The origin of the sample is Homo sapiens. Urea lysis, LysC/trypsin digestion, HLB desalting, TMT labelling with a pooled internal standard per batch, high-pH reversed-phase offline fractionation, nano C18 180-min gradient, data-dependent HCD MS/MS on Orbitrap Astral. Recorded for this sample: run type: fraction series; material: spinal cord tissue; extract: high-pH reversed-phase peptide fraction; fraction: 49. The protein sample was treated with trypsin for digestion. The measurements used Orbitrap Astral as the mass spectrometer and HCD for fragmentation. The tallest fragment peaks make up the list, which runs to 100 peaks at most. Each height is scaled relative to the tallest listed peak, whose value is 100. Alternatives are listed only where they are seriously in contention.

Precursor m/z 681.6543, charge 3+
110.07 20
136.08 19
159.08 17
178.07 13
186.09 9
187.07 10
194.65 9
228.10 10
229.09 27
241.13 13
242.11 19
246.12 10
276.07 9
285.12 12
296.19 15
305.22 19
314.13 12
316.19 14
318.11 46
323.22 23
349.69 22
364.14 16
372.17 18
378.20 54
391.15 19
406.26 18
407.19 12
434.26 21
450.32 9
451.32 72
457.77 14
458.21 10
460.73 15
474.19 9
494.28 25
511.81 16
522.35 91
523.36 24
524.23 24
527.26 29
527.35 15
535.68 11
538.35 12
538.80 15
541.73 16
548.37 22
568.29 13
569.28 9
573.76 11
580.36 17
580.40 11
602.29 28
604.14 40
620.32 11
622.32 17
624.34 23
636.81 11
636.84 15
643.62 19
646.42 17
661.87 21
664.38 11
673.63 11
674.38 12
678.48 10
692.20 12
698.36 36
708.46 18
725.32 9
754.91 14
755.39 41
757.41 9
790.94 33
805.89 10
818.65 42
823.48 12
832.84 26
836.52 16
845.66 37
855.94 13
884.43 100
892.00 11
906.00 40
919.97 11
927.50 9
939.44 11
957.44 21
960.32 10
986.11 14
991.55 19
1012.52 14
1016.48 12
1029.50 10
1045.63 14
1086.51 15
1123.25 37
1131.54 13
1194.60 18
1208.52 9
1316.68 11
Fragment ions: 136.08 is Imm-Y, 318.11 is int. GEM, 406.26 is a(1)+, 434.26 is b(1)+, 451.32 is y(1)+, 522.35 is y(2)+, 664.38 is y(3)-H2O+, 698.36 is b(3)+, 755.39 is b(4)+, 884.43 is b(5)+, 939.44 is y(5)-H2O+, 957.44 is y(5)+, 1086.51 is b(7)+
Ranking:
#1 (+304.21)-ETYGEMADC(+57.02)C(+57.02)AK(+304.21)	confident, 99%
Modifications: a TMTpro tag on the N-terminus, carbamidomethylation on C9, carbamidomethylation on C10 and a TMTpro tag on K12 | Error: +0.3 ppm | Explained intensity: 26% | Backbone bonds with an ion: 7 of 11 | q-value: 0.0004 | Protein match: Albumin (ALB, P02768) | Location: 106-117 | Species: Homo sapiens | Measured neutral mass: 2041.941 Da | Stretches of unproven order: T2-Y3, M6-A7, D8-C10